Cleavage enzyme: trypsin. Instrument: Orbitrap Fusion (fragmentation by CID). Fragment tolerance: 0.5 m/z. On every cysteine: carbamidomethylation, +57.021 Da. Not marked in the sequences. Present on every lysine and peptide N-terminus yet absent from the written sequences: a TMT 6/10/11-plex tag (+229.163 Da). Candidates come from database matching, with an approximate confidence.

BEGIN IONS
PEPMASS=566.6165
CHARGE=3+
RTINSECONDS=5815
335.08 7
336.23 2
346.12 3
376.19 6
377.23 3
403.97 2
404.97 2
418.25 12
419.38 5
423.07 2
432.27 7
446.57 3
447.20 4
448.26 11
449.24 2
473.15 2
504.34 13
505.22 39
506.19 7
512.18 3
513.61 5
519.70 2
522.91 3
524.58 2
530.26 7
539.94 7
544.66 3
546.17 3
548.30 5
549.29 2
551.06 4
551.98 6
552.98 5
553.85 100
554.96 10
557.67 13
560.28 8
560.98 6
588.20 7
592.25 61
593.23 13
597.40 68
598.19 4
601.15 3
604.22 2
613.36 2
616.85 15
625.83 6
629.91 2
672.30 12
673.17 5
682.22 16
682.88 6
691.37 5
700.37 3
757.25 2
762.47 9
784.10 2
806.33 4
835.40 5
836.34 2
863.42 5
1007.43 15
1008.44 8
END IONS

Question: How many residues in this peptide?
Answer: The peptide is 13 residues long.

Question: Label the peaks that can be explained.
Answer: 335.08: y2; 448.26: y3; 505.22: y4; 592.25: y5; 691.37: y6; 346.12: y6²⁺; 806.33: y7; 863.42: y8; 432.27: y8²⁺; 672.30: b4; 835.40: b5; 418.25: b5²⁺; 1007.43: b7; 504.34: b7²⁺; 553.85: b8²⁺; 597.40: b9²⁺; 682.22: b11²⁺; 762.47: b12²⁺; 616.85: b10-H2O²⁺; 449.24: y3+i; 506.19: y4+i; 593.23: y5+i; 673.17: b4+i; 836.34: b5+i

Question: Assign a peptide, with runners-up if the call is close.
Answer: IEEAYGDVSGLCR, probability 99%

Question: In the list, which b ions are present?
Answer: b4, b5, b7, b8, b9, b11 and b12.